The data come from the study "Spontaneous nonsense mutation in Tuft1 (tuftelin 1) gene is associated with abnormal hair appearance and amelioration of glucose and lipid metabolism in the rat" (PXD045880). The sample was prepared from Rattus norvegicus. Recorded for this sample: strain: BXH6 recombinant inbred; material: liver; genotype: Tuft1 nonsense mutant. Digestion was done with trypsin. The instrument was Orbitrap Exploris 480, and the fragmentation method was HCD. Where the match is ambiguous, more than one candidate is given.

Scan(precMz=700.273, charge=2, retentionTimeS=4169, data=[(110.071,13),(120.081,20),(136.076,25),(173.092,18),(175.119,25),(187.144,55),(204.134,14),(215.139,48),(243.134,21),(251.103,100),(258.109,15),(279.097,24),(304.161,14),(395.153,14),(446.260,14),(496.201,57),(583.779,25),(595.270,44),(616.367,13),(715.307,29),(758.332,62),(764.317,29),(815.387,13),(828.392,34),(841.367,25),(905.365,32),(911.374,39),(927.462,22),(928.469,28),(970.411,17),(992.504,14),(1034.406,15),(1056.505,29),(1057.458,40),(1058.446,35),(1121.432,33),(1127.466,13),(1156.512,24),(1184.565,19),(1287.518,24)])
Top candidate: DYSEM[+15.9949]YVTC[+45.9877]AR, probability 99%
Modified residues: oxidation on M5 and methylthio (MMTS) blocking on C9 | Chemical formula: C57H86N14O21S3 | Monoisotopic mass: 1398.5254 Da | Intensity explained: 42% | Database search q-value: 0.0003 | From protein: Regucalcin (Rgn, Q03336) | Position in protein: 254-264 | Neutral mass: 1398.531 Da
Labelled peaks: 251.103: a2; 758.332: y6; 496.201: y4; 595.270: y5; 1121.432: y9; 905.365: y7; 136.076: immonium Y; 175.119: y1; 841.367: y7-CH4SO; 279.097: b2; 970.411: y8-CH4SO; 1034.406: y8; 395.153: y3